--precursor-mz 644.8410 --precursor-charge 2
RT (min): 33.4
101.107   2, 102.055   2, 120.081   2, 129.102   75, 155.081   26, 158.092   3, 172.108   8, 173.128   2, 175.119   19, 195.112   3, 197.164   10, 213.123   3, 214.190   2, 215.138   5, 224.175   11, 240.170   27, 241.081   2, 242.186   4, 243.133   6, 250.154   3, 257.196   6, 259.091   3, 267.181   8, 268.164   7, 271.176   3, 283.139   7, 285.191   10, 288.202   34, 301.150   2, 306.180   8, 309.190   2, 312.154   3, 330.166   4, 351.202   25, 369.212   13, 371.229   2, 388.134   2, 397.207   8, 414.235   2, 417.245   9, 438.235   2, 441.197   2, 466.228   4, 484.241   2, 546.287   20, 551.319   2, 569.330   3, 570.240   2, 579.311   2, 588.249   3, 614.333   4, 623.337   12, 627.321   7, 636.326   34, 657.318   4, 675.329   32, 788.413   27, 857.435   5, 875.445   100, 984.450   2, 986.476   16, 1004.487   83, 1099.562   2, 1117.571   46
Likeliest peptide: [+43.0058]-KIESLEEEIR
Conf.: 90%
Modifications: carbamylation on the N-terminus; Elemental formula: C54H93N15O21; Monoisotopic mass: 1287.6670 Da; Precursor error: +0.3 ppm; Intensity explained: 66%; Bond coverage: 9 of 9; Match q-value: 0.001; Residues the ladder does not order: none
Marked peaks: y7 at 875.445; y8 at 1004.487; y9 at 1117.571; y2 at 288.202; precursor-NH3^2 at 636.326; y5 at 675.329; y6 at 788.413; y4 at 546.287; y1 at 175.119; y8-H2O at 986.476; b2 at 285.191; y3 at 417.245; b1 at 172.108; b3-NH3 at 397.207; b2-H2O at 267.181; b2-NH3 at 268.164; a2 at 257.196; internal IE at 243.133; internal IE-CO at 215.138; y7-H2O at 857.435; internal IES at 330.166; y5-H2O at 657.318; y2-NH3 at 271.176; y1-NH3 at 158.092; internal EE at 259.091; internal IES-H2O at 312.154; b4-NH3 at 484.241; internal EEE at 388.134; y9-H2O at 1099.562; Imm-E at 102.055; b8-NH3 at 984.450; Imm-K at 101.107; b3 at 414.235; internal EE-H2O at 241.081

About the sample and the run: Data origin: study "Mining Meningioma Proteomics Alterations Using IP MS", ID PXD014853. Sample source (organism): Homo sapiens. Conditions of this sample: material: brain tumor tissue lysate; treatment: immunoprecipitation with anti-ANXA2 antibody; extract: ANXA2 immunoprecipitate, SDS-PAGE separated. The peptides come from proteins digested with trypsin. These are HCD spectra acquired on Q Exactive.